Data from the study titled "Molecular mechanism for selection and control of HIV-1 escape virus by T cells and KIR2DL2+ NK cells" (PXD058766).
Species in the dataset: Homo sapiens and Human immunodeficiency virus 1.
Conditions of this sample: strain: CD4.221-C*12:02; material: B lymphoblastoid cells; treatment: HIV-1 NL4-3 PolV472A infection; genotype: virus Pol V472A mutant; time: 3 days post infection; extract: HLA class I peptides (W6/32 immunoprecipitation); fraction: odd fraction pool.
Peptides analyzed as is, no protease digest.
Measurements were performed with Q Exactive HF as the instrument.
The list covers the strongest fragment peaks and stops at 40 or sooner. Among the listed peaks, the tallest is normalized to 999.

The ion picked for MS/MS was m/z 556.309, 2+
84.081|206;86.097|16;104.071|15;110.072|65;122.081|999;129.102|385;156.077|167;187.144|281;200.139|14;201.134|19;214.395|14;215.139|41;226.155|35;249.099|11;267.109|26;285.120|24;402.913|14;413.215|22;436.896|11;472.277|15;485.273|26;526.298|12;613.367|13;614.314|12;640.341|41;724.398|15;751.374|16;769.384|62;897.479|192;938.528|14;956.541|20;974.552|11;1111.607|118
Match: TIKENIKEH [99%]
Modified residues: none
Molecular formula: C48H82N14O16
Bonds covered: 7 of 8
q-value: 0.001
Taxon: Homo sapiens
Order taken from the database: T1-I2
Ions assigned: 84.081 is K-17 immonium, 86.097 is L/I immonium, 110.072 is H immonium, 156.077 is y(1), 187.144 is a(2), 215.139 is b(2), 267.109 is y(2)-18, 285.120 is y(2), 413.215 is y(3), 472.277 is b(4), 485.273 is IKEN internal, 526.298 is y(4), 640.341 is y(5), 751.374 is y(6)-18, 769.384 is y(6), 897.479 is y(7), 938.528 is b(8)-18, 956.541 is b(8), 1111.607 is prec